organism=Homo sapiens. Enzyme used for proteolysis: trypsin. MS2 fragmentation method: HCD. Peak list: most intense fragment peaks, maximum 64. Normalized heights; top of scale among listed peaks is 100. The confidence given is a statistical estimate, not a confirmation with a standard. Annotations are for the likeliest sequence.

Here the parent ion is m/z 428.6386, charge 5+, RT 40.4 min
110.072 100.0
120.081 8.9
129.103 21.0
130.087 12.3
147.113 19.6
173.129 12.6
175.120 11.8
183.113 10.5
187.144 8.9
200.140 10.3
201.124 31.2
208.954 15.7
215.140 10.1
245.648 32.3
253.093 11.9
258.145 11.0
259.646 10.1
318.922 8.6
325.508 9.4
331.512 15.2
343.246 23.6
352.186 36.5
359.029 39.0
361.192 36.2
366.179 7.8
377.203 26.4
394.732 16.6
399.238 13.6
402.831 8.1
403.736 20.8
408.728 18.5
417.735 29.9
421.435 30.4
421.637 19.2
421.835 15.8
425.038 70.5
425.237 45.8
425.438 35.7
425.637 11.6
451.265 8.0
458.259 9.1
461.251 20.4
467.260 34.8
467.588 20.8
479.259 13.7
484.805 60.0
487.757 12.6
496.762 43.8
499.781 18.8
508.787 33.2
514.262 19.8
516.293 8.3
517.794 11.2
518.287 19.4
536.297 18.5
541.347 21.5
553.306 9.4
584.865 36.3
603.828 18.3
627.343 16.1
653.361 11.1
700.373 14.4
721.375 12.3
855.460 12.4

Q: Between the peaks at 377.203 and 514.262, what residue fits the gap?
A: The residue mass of histidine (H) is 137.059, which matches the gap of 137.059.

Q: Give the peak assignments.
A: 110.072 imm. H, 129.103 y1-H2O, 130.087 y1-NH3, 147.113 y1, 173.129 internal VT-CO, 183.113 internal VT-H2O, 187.144 internal TL-CO, 201.124 internal VT, 215.140 internal TL, 253.093 internal HD, 258.145 y2-H2O, 331.512 y8 3+, 352.186 b6-H2O 2+, 361.192 b6 2+, 366.179 internal LHD, 377.203 y3, 408.728 b7-H2O 2+, 417.735 b7 2+, 425.038 parent-H2O 5+, 425.237 parent-NH3 5+, 425.438 parent-NH3 5+ isotope, 425.637 parent-NH3 5+ 2nd isotope, 451.265 internal VTLH, 458.259 b8-H2O 2+, 467.260 b8 2+, 487.757 y8-H2O 2+, 496.762 y8 2+, 508.787 b9-H2O 2+, 514.262 y4, 517.794 b9 2+, 553.306 y9 2+, 603.828 y10 2+, 627.343 y5, 653.361 y11 2+, 700.373 b12 2+, 721.375 b6, 855.460 y7

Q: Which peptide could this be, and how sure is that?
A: {"[Acetyl]-DLKHANIVTLHDIIHTEK": "99%"}

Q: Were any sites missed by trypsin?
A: 1, located after K3.